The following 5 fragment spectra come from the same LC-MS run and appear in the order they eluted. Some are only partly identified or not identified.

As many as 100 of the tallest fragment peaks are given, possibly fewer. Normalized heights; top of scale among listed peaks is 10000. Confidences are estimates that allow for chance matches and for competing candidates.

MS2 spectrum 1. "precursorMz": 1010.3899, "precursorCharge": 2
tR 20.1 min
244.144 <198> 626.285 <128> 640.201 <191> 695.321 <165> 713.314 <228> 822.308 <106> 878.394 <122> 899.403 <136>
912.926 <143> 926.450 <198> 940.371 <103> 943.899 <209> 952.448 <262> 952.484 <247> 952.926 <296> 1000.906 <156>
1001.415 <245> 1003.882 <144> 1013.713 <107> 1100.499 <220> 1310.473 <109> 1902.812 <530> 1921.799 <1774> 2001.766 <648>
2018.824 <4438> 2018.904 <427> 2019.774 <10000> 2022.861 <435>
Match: RSS[+79.9663]NDS[+79.9663]LNSVSSSDGYGK (60%) or RS[+79.9663]SNDS[+79.9663]LNSVSSSDGYGK (10%) or RS[+79.9663]S[+79.9663]NDSLNSVSSSDGYGK (10%)
Positional isomers that this scan does not fully resolve.
Protein match: Adenomatous polyposis coli protein (APC, P25054)
Organism: Homo sapiens
Neutral mass: 2018.765 Da
Marked peaks under the best match: [(244.144, "b2+"), (626.285, "y6+"), (640.201, "b5+"), (713.314, "y7+"), (822.308, "b7-H3PO4+"), (899.403, "y9+"), (1100.499, "y11+"), (2019.774, "p+")]

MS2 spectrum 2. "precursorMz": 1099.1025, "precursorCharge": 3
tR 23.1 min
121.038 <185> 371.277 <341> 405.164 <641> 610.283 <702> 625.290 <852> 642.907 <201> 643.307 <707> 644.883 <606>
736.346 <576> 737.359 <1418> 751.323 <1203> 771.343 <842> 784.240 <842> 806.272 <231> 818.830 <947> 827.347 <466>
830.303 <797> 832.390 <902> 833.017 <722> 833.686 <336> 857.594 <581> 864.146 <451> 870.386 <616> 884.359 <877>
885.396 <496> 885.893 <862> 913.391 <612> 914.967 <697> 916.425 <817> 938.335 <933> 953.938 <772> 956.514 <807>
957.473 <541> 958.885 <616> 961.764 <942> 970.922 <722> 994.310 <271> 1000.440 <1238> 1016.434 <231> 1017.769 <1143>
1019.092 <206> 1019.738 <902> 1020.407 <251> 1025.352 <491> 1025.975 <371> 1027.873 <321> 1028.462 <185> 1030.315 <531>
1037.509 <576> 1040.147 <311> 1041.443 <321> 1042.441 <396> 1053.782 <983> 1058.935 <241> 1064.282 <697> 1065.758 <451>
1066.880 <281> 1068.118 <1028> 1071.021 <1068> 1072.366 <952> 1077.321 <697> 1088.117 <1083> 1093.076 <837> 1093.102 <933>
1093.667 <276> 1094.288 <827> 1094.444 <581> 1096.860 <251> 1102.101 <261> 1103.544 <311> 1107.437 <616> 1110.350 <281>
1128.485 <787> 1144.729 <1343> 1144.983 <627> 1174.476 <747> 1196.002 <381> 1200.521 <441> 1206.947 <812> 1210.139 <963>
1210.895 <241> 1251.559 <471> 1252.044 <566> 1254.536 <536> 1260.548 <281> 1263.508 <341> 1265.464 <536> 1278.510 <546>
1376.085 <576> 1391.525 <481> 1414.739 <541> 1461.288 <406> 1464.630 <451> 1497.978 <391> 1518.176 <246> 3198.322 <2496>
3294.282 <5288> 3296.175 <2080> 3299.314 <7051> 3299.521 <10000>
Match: LAQDSQQGGMES[+79.9663]PQVEADSGDGDSSEYQDGK (45%) or LAQDSQQGGMESPQVEADS[+79.9663]GDGDSSEYQDGK (10%)
Positional isomers that this scan does not fully resolve.
Neutral mass: 3294.286 Da
Marked peaks under the best match: [(405.164, "y7-NH3++"), (610.283, "y5+"), (625.290, "b6-H2O+"), (643.307, "b6+"), (830.303, "y16++"), (885.396, "b9+"), (913.391, "y8+"), (1016.434, "b10+"), (1066.880, "y20-H2O++"), (1093.102, "p-H2O+++"), (1391.525, "b13-H2O+")]

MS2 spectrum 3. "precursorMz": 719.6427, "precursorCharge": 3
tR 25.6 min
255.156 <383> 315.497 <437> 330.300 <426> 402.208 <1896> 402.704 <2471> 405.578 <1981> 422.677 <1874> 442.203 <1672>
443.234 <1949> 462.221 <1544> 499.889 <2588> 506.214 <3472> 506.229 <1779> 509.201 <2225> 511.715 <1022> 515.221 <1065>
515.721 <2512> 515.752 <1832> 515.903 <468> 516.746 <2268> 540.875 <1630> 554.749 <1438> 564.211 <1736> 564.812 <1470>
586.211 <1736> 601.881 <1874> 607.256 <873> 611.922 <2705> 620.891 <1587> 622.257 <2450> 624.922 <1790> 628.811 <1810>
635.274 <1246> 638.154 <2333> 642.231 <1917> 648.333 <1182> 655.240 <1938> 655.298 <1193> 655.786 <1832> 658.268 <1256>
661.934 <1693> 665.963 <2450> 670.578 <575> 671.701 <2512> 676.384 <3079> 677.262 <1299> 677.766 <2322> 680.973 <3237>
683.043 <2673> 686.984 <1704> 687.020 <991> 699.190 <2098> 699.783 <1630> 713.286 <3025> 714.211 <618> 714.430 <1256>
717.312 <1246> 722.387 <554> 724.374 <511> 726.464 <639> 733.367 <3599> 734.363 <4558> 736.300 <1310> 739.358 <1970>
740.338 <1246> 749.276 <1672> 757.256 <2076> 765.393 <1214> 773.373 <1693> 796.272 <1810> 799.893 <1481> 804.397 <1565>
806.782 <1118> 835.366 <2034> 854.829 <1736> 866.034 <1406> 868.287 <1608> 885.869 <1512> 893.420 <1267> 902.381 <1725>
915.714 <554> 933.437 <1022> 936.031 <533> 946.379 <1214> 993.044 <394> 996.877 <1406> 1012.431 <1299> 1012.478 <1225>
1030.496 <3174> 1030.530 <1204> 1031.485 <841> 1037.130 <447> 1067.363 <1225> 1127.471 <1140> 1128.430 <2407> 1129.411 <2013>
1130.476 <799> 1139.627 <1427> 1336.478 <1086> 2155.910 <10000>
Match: KSS[+79.9663]PPASS[+79.9663]PQPEAPTSSWR (25%) or KSSPPAS[+79.9663]S[+79.9663]PQPEAPTSSWR (15%) or KS[+79.9663]SPPASS[+79.9663]PQPEAPTSSWR (5%) or KSS[+79.9663]PPAS[+79.9663]SPQPEAPTSSWR (5%)
Positional isomers that this scan does not fully resolve.
Neutral mass: 2155.906 Da
Marked peaks under the best match: [(402.704, "y7++"), (515.221, "b10-H3PO4++"), (515.752, "y9++"), (564.211, "b10++"), (677.262, "b12++"), (686.984, "p-H3PO4+++"), (733.367, "y6+"), (804.397, "y7+"), (933.437, "y8+"), (1012.478, "y9-H2O+"), (1030.496, "y9+"), (1336.478, "b12-NH3+")]

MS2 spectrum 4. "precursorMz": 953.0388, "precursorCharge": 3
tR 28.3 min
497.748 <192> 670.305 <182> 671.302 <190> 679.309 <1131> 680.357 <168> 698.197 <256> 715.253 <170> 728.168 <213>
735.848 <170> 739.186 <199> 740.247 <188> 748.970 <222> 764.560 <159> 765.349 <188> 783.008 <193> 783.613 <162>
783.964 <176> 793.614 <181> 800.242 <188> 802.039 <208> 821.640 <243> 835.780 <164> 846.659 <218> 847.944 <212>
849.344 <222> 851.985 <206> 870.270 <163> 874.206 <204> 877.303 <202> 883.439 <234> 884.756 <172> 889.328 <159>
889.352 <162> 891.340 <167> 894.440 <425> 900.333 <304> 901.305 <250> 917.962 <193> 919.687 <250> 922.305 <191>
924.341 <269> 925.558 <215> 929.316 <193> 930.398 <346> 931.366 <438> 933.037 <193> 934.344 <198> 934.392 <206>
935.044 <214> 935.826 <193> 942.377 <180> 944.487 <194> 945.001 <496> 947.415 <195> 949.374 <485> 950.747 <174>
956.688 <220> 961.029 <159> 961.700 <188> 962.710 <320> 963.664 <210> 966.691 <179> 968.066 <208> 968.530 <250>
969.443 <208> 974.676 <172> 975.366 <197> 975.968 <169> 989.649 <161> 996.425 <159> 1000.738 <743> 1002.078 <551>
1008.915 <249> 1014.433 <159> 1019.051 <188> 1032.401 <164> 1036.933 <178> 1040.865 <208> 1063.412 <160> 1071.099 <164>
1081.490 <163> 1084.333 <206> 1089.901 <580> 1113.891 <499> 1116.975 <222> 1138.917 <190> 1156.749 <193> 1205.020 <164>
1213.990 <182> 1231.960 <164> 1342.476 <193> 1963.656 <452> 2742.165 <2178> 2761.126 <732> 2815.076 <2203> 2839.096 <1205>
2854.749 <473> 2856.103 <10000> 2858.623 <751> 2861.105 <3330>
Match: DTS[+79.9663]ENADGQSDENKDDYTIPDEYR (40%) or DT[+79.9663]SENADGQSDENKDDYTIPDEYR (15%)
Positional isomers that this scan does not fully resolve.
Neutral mass: 2856.095 Da
Marked peaks under the best match: [(679.309, "y5+"), (698.197, "b6+"), (715.253, "b7-H3PO4+"), (900.333, "b9-H3PO4+"), (901.305, "b16++"), (930.398, "y15++"), (1014.433, "y17-NH3++"), (1089.901, "b19++")]

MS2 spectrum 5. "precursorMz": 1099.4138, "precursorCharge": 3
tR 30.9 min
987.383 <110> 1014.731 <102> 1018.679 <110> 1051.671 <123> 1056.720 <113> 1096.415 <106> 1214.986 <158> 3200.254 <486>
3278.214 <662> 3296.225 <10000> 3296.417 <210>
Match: not identified
Neutral mass: 3295.220 Da

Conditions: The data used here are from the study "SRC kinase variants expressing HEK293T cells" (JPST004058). The biological material was derived from Homo sapiens. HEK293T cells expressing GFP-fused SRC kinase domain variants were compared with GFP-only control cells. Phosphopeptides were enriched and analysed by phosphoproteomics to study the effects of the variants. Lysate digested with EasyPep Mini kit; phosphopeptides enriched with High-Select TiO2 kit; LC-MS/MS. Conditions of this sample: strain: HEK293T; material: cell lysate; extract: TiO2 phosphopeptide enrichment; genotype: GFP only (control). Proteins were proteolysed with trypsin.